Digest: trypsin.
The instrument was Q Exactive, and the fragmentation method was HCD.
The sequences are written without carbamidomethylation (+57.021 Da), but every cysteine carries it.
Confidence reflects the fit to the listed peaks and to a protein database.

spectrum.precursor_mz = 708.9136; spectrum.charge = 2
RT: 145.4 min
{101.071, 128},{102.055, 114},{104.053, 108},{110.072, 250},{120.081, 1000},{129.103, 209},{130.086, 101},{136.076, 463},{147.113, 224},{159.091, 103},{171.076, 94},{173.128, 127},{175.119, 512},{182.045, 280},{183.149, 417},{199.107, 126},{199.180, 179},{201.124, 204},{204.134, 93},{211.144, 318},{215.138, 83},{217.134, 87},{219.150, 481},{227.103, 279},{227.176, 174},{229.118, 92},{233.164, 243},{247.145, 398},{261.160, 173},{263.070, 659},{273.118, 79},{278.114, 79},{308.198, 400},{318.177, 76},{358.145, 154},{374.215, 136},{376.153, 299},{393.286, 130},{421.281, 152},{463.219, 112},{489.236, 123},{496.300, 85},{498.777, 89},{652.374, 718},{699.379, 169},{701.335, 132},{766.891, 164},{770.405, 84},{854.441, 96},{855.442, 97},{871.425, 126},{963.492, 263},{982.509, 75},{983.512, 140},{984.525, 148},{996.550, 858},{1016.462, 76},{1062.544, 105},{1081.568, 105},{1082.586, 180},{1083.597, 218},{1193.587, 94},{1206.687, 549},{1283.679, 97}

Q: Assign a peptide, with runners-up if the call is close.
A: LPPIPTVPIDAQR
Conf.: 0.99

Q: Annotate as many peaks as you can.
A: 101.071 immonium Q | 175.119 y1 | 183.149 a2 | 211.144 b2 | 308.198 b3 | 374.215 y3 | 393.286 a4 | 421.281 b4 | 498.777 y9 2+ | 652.374 y12 2+ | 699.379 y6 | 996.550 y9 | 1206.687 y11

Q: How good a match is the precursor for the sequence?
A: The error is -0.7 ppm relative to the theoretical m/z of 708.9141.

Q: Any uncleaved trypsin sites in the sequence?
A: Zero.

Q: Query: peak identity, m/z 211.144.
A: m/z 211.144, ion b2, the first 2 residues (LP), charge 1+.